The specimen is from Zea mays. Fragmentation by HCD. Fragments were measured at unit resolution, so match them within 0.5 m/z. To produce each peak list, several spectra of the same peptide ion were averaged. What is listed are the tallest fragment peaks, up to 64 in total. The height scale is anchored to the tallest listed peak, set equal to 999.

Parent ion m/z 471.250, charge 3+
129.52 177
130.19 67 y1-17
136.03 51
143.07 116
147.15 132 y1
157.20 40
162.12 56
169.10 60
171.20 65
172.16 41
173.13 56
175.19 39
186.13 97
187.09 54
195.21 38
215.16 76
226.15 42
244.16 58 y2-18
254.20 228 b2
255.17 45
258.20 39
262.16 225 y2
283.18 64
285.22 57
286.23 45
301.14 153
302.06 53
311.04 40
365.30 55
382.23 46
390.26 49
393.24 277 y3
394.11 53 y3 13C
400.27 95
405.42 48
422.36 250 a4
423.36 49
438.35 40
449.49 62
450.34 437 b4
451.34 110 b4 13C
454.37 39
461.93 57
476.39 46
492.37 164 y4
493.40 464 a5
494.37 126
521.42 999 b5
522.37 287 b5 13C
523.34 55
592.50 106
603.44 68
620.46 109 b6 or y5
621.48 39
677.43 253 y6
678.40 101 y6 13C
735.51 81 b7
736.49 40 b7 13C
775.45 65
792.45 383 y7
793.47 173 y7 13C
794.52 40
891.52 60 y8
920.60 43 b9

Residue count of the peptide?
13 amino acid residues.

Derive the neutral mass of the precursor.
Neutral mass = 3 × (m/z − 1.00728) = 1410.728 Da.

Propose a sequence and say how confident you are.
  RPPVAVDGQVMDK (prob. 99%)

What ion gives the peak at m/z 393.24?
m/z 393.24 is y3: the last 3 residues (MDK), charge 1+.

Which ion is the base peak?
The ion at m/z 521.42 is b5, corresponding to the first 5 residues (RPPVA), charge 1+.